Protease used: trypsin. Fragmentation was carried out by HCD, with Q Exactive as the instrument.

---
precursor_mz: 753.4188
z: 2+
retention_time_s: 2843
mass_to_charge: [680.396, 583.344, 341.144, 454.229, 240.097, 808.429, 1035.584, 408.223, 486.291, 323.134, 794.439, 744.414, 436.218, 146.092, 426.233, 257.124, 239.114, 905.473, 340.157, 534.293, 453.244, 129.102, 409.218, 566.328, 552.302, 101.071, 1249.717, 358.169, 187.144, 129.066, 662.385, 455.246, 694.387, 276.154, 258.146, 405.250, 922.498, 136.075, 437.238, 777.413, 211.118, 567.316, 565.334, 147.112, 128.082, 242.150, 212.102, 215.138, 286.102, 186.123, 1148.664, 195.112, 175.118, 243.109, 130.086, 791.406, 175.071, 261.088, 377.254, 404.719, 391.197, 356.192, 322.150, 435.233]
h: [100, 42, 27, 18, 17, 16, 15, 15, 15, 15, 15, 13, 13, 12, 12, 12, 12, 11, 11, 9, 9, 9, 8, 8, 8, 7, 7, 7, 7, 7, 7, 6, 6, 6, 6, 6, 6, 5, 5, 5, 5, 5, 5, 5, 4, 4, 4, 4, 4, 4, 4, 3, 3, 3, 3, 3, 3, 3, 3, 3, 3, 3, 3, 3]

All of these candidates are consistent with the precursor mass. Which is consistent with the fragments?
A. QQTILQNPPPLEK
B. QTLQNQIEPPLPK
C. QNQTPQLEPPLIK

Answer: A
For the b and y ions, the match counts are 12 for A, 3 for B and 2 for C.

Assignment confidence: 0.99
Annotated peaks: 101.071 -> a1+; 129.102 -> y1-H2O+; 130.086 -> y1-NH3+; 147.112 -> y1+; 187.144 -> int(TI-CO); 195.112 -> int(PP); 212.102 -> int(NP); 215.138 -> int(TI); 239.114 -> b2-H2O+; 240.097 -> b2-NH3+; 242.150 -> int(LQ); 243.109 -> int(QN); 257.124 -> b2+; 258.146 -> y2-H2O+; 276.154 -> y2+; 340.157 -> b3-H2O+; 341.144 -> b3-NH3+; 356.192 -> int(LQN); 358.169 -> b3+; 405.250 -> int(PPPL); 437.238 -> int(PPLE); 453.244 -> b4-H2O+; 454.229 -> b4-NH3+; 486.291 -> y4+; 534.293 -> int(PPPLE); 565.334 -> y5-H2O+; 566.328 -> b5-H2O+; 567.316 -> b5-NH3+; 583.344 -> y5+; 662.385 -> y6-H2O+; 680.396 -> y6+; 694.387 -> b6-H2O+; 744.414 -> parent-H2O++; 777.413 -> y7-NH3+; 794.439 -> y7+; 808.429 -> b7-H2O+; 905.473 -> b8-H2O+; 922.498 -> y8+; 1035.584 -> y9+; 1148.664 -> y10+; 1249.717 -> y11+